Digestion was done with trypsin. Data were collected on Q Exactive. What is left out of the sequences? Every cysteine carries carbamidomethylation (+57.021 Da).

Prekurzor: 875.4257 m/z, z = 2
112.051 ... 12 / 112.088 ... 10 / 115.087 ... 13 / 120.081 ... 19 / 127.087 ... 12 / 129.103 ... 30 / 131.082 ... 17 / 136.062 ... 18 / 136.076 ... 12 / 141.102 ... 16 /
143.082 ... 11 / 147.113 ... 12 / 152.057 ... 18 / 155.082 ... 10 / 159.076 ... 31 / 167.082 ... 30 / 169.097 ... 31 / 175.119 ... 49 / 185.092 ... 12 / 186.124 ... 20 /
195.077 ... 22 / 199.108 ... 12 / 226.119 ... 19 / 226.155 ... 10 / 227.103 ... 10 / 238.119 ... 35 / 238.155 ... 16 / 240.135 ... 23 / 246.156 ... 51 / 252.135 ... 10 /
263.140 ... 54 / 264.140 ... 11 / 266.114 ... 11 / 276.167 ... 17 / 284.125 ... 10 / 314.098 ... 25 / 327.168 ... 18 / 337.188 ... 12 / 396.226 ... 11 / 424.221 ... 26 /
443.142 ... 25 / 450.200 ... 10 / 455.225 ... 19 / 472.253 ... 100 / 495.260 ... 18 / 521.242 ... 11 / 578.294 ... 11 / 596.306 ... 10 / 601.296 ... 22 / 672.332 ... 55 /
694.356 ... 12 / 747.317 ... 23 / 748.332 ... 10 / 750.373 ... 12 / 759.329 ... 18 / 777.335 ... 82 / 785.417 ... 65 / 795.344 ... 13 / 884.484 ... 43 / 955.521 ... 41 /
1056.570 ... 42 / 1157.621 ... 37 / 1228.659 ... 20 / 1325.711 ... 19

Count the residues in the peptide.
It contains 17 residues.

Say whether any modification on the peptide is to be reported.
Yes, list phosphorylation on S4.

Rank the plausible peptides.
{"SAVS[+79.9663]PATTAVIAEPEAR": "95%"}

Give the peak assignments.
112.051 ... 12 ? / 112.088 ... 10 imm R-NH3 / 115.087 ... 13 ? / 120.081 ... 19 ? / 127.087 ... 12 ? / 129.103 ... 30 ? / 131.082 ... 17 a2 / 136.062 ... 18 ? / 136.076 ... 12 ? / 141.102 ... 16 internal PA-CO /
143.082 ... 11 ? / 147.113 ... 12 ? / 152.057 ... 18 ? / 155.082 ... 10 ? / 159.076 ... 31 b2 / 167.082 ... 30 ? / 169.097 ... 31 internal PA / 175.119 ... 49 y1 / 185.092 ... 12 ? / 186.124 ... 20 ? /
195.077 ... 22 ? / 199.108 ... 12 internal EP-CO / 226.119 ... 19 ? / 226.155 ... 10 ? / 227.103 ... 10 internal EP / 238.119 ... 35 ? / 238.155 ... 16 ? / 240.135 ... 23 b3-H2O / 246.156 ... 51 y2 / 252.135 ... 10 ? /
263.140 ... 54 ? / 264.140 ... 11 ? / 266.114 ... 11 ? / 276.167 ... 17 ? / 284.125 ... 10 ? / 314.098 ... 25 ? / 327.168 ... 18 b4-H3PO4 / 337.188 ... 12 ? / 396.226 ... 11 ? / 424.221 ... 26 b5-H3PO4 /
443.142 ... 25 ? / 450.200 ... 10 ? / 455.225 ... 19 y4-NH3 / 472.253 ... 100 y4 / 495.260 ... 18 b6-H3PO4 / 521.242 ... 11 ? / 578.294 ... 11 ? / 596.306 ... 10 b7-H3PO4 / 601.296 ... 22 y5 / 672.332 ... 55 y6 /
694.356 ... 12 ? / 747.317 ... 23 ? / 748.332 ... 10 ? / 750.373 ... 12 ? / 759.329 ... 18 ? / 777.335 ... 82 ? / 785.417 ... 65 y7 / 795.344 ... 13 ? / 884.484 ... 43 y8 / 955.521 ... 41 y9 /
1056.570 ... 42 y10 / 1157.621 ... 37 y11 / 1228.659 ... 20 y12 / 1325.711 ... 19 y13

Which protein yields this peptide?
Structural maintenance of chromosomes protein 4 (NCU09063, Q7S1T6), residues 151 to 167.

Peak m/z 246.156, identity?
The identity of the m/z 246.156 peak is y2: the last 2 residues (AR), charge 1+.

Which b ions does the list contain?
b2.